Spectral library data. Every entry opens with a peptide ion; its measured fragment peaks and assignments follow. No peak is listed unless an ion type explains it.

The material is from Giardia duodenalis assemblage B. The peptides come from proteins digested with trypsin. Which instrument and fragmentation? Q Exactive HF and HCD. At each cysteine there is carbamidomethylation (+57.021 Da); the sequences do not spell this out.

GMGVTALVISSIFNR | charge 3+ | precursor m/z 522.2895
120.081   356 "imm F"
161.074   393 "a2"
175.119   383 "y1"
189.069   152 "b2"
246.091   183 "b3"
286.178   200 "int. TAL"
289.162   122 "y2"
329.181   88 "int. GVTA"
385.247   118 "int. VTAL"
419.203   102 "y3-NH3"
436.231   613 "y3"
549.314   234 "y4"
630.325   121 "b7"
636.346   607 "y5"
705.360   126 "y6-H2O"
723.376   999 "y6"
836.464   606 "y7"
935.532   174 "y8"
Assignment confidence: 99%

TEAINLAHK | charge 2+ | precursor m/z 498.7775
74.061   191 "a1"
84.045   235 "imm E-H2O"
84.081   266 "imm K-NH3"
86.097   999 "imm L/I"
87.056   74 "imm N"
102.055   114 "imm E"
110.072   470 "imm H"
129.102   325 "y1-H2O"
130.086   87 "y1-NH3"
147.112   170 "y1"
203.102   799 "a2"
213.087   88 "b2-H2O"
231.097   675 "b2"
266.160   102 "y2-H2O"
284.171   247 "y2"
302.134   251 "b3"
322.186   55 "int. LAH"
355.208   94 "y3"
436.227   49 "int. NLAH"
468.290   56 "y4"
582.338   191 "y5"
695.418   144 "y6"
766.458   431 "y7"
Assignment confidence: 99%

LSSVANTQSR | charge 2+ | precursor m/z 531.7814
74.060   83 "imm T"
84.045   96 "imm Q-NH3"
86.097   999 "imm L/I"
101.071   79 "imm Q"
158.092   80 "y1-NH3"
159.113   304 "int. SV-CO"
173.128   401 "a2"
175.119   316 "y1"
183.113   119 "b2-H2O"
187.107   141 "int. SV"
201.123   346 "b2"
262.150   65 "y2"
270.145   383 "b3-H2O"
288.156   65 "b3"
345.175   74 "int. SSVA"
390.211   70 "y3"
491.256   130 "y4"
522.774   55 "precursor-H2O^2"
588.272   71 "y5-NH3"
605.301   368 "y5"
659.306   91 "y6-NH3"
676.336   896 "y6"
775.407   166 "y7"
862.437   415 "y8"
949.472   210 "y9"
Assignment confidence: 99%

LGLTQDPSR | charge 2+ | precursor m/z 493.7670
70.066   238 "imm P"
74.061   58 "imm T"
84.045   73 "imm Q-NH3"
86.097   999 "imm L/I"
88.040   26 "imm D"
101.071   78 "imm Q"
112.087   35 "imm R-NH3"
143.117   71 "a2"
158.092   30 "y1-NH3"
171.113   128 "b2"
175.118   237 "y1"
187.144   81 "int. LT-CO"
197.127   31 "int. LT-H2O"
215.138   61 "int. LT"
230.112   36 "int. TQ"
284.194   21 "b3"
359.203   315 "y3"
367.228   21 "b4-H2O"
474.226   60 "y4"
602.287   114 "y5"
703.335   168 "y6"
873.442   98 "y8"
Assignment confidence: 99%

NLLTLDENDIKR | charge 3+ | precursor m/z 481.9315
102.056   45 "imm E"
158.093   61 "y1-NH3"
175.119   290 "y1"
187.144   653 "int. LT-CO"
197.129   100 "int. LT-H2O"
200.139   999 "a2"
215.139   276 "int. LT"
228.134   228 "b2"
303.214   96 "y2"
341.219   120 "b3"
378.704   44 "y6-H2O^2"
387.710   99 "y6^2"
416.297   123 "y3"
445.222   167 "y7^2"
501.763   303 "y8^2"
531.326   61 "y4"
543.283   56 "y9-H2O^2"
552.288   269 "y9^2"
599.825   42 "y10-H2O^2"
608.829   137 "y10^2"
645.367   142 "y5"
756.397   58 "y6-H2O"
774.410   271 "y6"
872.408   53 "y7-NH3"
889.440   681 "y7"
1103.558   53 "y9"
Assignment confidence: 99%

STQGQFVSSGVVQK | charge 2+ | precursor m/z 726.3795
101.071   757 "imm Q"
120.081   126 "imm F"
129.102   282 "y1-H2O"
130.086   107 "y1-NH3"
147.113   256 "y1"
161.092   164 "a2"
171.076   418 "b2-H2O"
186.087   206 "int. QG"
189.087   207 "b2"
212.103   85 "int. TQ-H2O"
228.134   147 "int. VQ"
230.112   119 "int. TQ"
257.161   167 "y2-H2O"
258.144   254 "y2-NH3"
275.171   301 "y2"
299.135   245 "b3-H2O"
314.145   202 "int. QGQ"
317.146   66 "b3"
331.160   72 "int. VSSG"
333.155   75 "int. GQF"
356.154   65 "b4-H2O"
374.169   134 "b4"
374.239   378 "y3"
473.308   62 "y4"
502.225   93 "b5"
530.332   205 "y5"
617.362   281 "y6"
623.333   154 "y12-H2O^2"
649.294   76 "b6"
704.393   999 "y7"
803.462   579 "y8"
950.529   686 "y9"
1078.589   160 "y10"
1118.577   64 "y11-NH3"
1135.609   512 "y11"
Assignment confidence: 99%